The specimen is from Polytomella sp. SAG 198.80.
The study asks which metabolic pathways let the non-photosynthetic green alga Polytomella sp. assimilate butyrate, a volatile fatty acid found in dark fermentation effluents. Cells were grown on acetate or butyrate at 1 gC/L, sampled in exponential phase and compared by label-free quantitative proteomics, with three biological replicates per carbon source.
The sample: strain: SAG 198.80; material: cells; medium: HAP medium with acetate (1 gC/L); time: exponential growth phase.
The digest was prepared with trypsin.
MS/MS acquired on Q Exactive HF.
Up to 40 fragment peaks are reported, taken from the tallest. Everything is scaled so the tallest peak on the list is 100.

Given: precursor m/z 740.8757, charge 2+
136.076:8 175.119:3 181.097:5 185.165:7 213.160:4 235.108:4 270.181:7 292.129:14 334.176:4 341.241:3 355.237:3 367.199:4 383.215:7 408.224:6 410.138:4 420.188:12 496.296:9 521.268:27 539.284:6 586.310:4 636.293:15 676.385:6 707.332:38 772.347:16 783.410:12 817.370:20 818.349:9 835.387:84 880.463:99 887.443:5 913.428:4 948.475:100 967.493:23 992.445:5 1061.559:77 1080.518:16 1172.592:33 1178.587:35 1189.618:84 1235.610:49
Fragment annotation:
175.12 → y1 +R
521.27 → y5
636.29 → y6 +D
707.33 → y7 +A
835.39 → y8 +Q
948.48 → y9 +L
1061.56 → y10 +L
1189.62 → y11 +Q
292.13 → b2 +YQ
420.19 → b3 +Q
1172.59 → y11-NH3
586.31 → y11-H2O++
136.08 → immonium Y
Leading candidate: YQQLLQADSTASR (confident, 99%)
Modified residues: none | Molecular formula: C62H101N19O23 | Calculated monoisotopic mass: 1479.7318 Da | Mass error: +3.4 ppm | Bond coverage: 8 of 12 | Protein match: Suppressor of forked domain-containing protein (PPAR00522_LOCUS22301, A0A7S0VQJ0) | Protein positions: 457-469 | Observed mass: 1479.737 Da